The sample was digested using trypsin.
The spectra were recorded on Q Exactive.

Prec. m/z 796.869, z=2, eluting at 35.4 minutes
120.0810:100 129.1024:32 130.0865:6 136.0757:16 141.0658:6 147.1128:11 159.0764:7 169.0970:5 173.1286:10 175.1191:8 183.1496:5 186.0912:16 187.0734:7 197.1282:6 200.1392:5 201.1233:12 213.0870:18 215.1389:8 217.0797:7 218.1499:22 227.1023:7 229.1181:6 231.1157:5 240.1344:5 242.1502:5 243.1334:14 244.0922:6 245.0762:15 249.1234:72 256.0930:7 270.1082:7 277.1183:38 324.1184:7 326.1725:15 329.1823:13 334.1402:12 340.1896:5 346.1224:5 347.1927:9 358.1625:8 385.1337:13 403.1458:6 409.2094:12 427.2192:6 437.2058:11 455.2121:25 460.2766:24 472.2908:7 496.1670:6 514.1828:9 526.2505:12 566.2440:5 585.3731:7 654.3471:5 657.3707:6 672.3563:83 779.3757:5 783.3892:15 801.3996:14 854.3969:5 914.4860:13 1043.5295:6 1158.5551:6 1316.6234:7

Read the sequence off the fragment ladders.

The precursor ion (m/z 796.869, charge 2+) has a neutral mass of 1591.723 Da.

Start at 19.018 (water plus a proton) and follow the y series from the C-terminus:
y1 147.1128: +128.0950 = K
y2 218.1499: +71.0371 = A
y3 347.1927: +129.0428 = E
y4 460.2766: +113.0839 = L/I
y6 672.3563: +212.0797 = possibly D + P (order not shown)
y7 801.3996: +129.0433 = E
y8 914.4860: +113.0864 = L/I
y9 1043.5295: +129.0435 = E
y10 1158.5551: +115.0256 = D
y12 1316.6234: +158.0683 = possibly A + S, or G + T (order not shown)
Whole peptide (MH+) minus the last y ion: 276.11 = possibly E + F (order not shown)

Starting from a proton (1.007), the b series reads from the N-terminus:
b2 277.1183: +276.1110 = possibly E + F (order not shown)
b3 334.1402: +57.0219 = G

From b 334.1402, y 1158.5551 and the neutral mass: 101.04 = T

What the steps support is [gap 276.1110]GTDELE[gap 212.0797]LEAK; they leave the rest open. Leu and Ile weigh the same, so both are written L.

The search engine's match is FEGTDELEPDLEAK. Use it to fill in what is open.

- FE: calculated 276.111, observed 276.1110
- PD: calculated 212.080, observed 212.0797
The peptide's calculated mass is 1591.725 Da.

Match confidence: 0.99
Peak labels:
120.0810 immonium F
129.1024 y1-H2O
130.0865 y1-NH3
141.0658 int. GT-H2O
147.1128 y1
159.0764 int. GT
187.0734 int. EG
200.1392 y2-H2O
201.1233 y2-NH3
213.0870 int. PD
215.1389 int. EL-CO
218.1499 y2
227.1023 int. EP
229.1181 int. DL
243.1334 int. EL
245.0762 int. DE
249.1234 a2
277.1183 b2
326.1725 int. PDL
329.1823 y3-H2O
334.1402 b3
340.1896 int. LEP
346.1224 int. TDE
347.1927 y3
358.1625 int. DEL
403.1458 int. EGTD
455.2121 int. LEPD
460.2766 y4
526.2505 int. PDLEA
654.3471 y6-H2O
672.3563 y6
783.3892 y7-H2O
801.3996 y7
914.4860 y8
1043.5295 y9
1158.5551 y10
1316.6234 y12